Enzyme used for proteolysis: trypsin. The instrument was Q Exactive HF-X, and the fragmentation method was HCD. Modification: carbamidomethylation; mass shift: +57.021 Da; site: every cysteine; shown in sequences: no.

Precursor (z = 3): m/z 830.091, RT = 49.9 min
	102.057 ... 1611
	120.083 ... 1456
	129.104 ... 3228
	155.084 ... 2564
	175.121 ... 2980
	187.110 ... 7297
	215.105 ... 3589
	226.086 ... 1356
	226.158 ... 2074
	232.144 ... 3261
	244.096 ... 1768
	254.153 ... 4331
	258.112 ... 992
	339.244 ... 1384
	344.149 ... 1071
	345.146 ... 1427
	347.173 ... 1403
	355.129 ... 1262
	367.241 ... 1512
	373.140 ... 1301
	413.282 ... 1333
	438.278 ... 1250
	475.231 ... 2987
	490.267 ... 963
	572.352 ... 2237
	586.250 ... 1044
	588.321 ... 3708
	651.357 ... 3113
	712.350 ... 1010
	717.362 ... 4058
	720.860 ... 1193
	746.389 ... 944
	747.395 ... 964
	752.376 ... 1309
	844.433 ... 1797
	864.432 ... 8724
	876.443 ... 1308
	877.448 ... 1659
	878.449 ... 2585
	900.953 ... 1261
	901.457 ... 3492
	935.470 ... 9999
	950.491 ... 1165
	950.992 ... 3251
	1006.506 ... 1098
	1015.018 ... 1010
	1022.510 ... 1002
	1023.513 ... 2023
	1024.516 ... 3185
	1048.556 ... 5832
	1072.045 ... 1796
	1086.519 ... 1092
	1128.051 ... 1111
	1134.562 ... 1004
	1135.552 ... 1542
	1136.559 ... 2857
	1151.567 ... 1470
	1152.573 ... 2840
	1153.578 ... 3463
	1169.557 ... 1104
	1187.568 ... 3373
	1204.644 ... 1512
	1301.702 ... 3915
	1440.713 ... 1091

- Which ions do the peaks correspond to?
  175.121	y1+
232.144	y2+
347.173	y3+
475.231	y4+
588.321	y5+
717.362	y6+
864.432	y7+
935.470	y8+
1048.556	y9+
1204.644	y11+
1301.702	y12+
651.357	y12++
1086.519	b9+
1187.568	b10+
1440.713	b13+
720.860	b13++
1169.557	b10-H2O+
712.350	b13-NH3++
877.448	b16-H2O++
155.084	int(PG)
226.086	int(NE-H2O)
244.096	int(NE)
254.153	int(PGV)
258.112	int(EQ)
345.146	int(NET)
367.241	int(PGVI)
438.278	int(PGVIA)
102.057	immonium E
120.083	immonium F

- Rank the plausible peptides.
  LKEQNETNETPGVIAFELQDGR - very strong

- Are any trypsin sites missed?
  Yes; the enzyme missed 1, after K2.